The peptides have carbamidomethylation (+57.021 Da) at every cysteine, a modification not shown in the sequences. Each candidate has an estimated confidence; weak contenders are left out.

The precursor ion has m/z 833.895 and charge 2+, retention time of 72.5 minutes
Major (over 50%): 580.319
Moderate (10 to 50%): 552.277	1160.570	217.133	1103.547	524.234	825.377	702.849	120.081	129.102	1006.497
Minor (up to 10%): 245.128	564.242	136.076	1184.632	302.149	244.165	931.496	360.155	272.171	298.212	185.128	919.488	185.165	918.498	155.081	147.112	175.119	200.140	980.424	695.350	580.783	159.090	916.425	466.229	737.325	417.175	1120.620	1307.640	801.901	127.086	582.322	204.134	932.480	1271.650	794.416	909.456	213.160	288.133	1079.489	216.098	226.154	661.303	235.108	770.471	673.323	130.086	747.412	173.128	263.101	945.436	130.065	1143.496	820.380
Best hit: FDPFGPPDVDPPNPR
Confidence: almost certain
Modified residues: none | Elemental formula: C77H107N19O23 | Calculated mass: 1665.7787 Da | Bonds covered: 10 of 14 | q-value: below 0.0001 | Protein: Proteasome inhibitor PI31 subunit (100122261, A0A7M7G7Z4) | Organism: Nasonia vitripennis | Measured neutral mass: 1665.775 Da | Order not shown by the fragments: F1-D2, P7-D8, P11-N13
Assigned peaks: 120.081 [immonium F] | 127.086 [internal GP-CO] | 155.081 [internal GP] | 175.119 [y1] | 217.133 [internal PF-CO] | 235.108 [a2] | 245.128 [internal PF] | 263.101 [b2] | 272.171 [y2] | 302.149 [internal PFG] | 360.155 [b3] | 417.175 [internal DPFG] | 524.234 [internal PPDVD] | 552.277 [y10^2] | 564.242 [b5] | 580.319 [y5] | 580.783 [y11^2] | 661.303 [b6] | 695.350 [y6] | 702.849 [y13^2] | 794.416 [y7] | 825.377 [p-NH3^2] | 1006.497 [y9] | 1103.547 [y10] | 1160.570 [y11] | 1307.640 [y12]

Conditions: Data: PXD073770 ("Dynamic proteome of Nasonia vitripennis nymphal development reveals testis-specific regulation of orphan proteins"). Sample from Nasonia vitripennis. The sample was digested using trypsin. Acquired on Q Exactive HF.